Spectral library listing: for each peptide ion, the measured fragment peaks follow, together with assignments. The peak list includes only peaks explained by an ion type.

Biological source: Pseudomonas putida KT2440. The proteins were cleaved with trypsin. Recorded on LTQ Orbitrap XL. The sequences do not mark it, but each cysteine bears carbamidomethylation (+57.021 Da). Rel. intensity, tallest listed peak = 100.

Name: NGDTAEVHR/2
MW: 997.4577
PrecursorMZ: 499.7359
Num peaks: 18
72.082 80 Imm-V
87.056 42 a_1
88.040 63 Imm-D
110.072 24 Imm-H
144.077 8 a_2
172.072 84 b_2
175.119 78 y_1
270.072 7 b_3-NH3
287.099 19 b_3
312.176 30 y_2
356.692 7 y_6 2+
411.247 28 y_3
442.711 41 y_8 2+
491.222 28 precursor-NH3 2+
540.287 73 y_4
611.326 82 y_5
712.376 100 y_6
827.393 30 y_7
Confidence: very high

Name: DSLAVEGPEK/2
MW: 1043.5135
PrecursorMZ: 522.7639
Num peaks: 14
84.081 6 Imm-K-NH3
86.097 100 Imm-L/I
129.102 13 y_1-H2O
147.112 3 y_1
171.113 3 int. AV
175.071 15 a_2
203.066 12 b_2
298.139 29 b_3-H2O
316.151 13 b_3
387.186 6 b_4
430.229 22 y_4
559.271 22 y_5
658.340 36 y_6
729.377 61 y_7
Confidence: high
Other contenders: DSIAVEGPEK: very low